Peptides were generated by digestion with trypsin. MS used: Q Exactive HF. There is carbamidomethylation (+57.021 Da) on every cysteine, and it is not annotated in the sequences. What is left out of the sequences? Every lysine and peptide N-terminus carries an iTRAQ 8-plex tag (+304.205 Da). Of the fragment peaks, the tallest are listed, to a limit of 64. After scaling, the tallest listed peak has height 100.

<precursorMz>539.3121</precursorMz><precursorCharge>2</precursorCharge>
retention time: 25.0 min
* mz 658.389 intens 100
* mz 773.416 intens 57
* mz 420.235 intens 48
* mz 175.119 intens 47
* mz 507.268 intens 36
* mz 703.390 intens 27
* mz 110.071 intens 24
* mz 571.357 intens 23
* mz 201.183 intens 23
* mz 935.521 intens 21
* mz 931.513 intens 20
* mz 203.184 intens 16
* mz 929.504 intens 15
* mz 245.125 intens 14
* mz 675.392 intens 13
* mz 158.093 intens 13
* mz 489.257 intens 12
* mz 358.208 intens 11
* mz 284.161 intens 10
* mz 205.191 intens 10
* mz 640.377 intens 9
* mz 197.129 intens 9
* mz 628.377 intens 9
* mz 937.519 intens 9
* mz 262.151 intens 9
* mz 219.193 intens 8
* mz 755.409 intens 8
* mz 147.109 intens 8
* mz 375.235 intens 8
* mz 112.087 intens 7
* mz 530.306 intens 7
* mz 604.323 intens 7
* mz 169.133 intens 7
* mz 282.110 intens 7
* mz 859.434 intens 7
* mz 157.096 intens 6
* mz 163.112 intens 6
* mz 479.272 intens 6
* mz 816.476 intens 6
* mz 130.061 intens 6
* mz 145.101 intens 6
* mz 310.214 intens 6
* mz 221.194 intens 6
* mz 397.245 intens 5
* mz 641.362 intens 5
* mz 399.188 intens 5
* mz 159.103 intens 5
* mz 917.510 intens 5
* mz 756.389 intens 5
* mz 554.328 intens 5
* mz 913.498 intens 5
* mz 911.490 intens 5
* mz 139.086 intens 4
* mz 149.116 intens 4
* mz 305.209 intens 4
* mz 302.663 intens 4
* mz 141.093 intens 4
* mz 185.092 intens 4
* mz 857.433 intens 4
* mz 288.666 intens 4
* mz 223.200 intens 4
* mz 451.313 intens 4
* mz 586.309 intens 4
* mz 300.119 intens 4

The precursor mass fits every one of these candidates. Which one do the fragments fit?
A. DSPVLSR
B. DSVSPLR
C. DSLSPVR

A - DSPVLSR. b and y ions that find a matching peak: 10 for A, 5 for B and 5 for C.

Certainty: firm, 99%
Annotation: 175.119: y_1, 262.151: y_2, 375.235: y_3, 571.357: y_5, 658.389: y_6, 420.235: b_1, 507.268: b_2, 604.323: b_3, 703.390: b_4, 816.476: b_5, 158.093: y_1-NH3, 245.125: y_2-NH3, 358.208: y_3-NH3, 554.328: y_5-NH3, 640.377: y_6-H2O, 641.362: y_6-NH3, 489.257: b_2-H2O, 586.309: b_3-H2O, 479.272: a_2, 530.306: parent-H2O++, 157.096: int(SP-CO), 169.133: int(PV-CO), 185.092: int(SP), 197.129: int(PV), 284.161: int(SPV), 310.214: int(PVL), 397.245: int(SPVL), 112.087: immonium R-NH3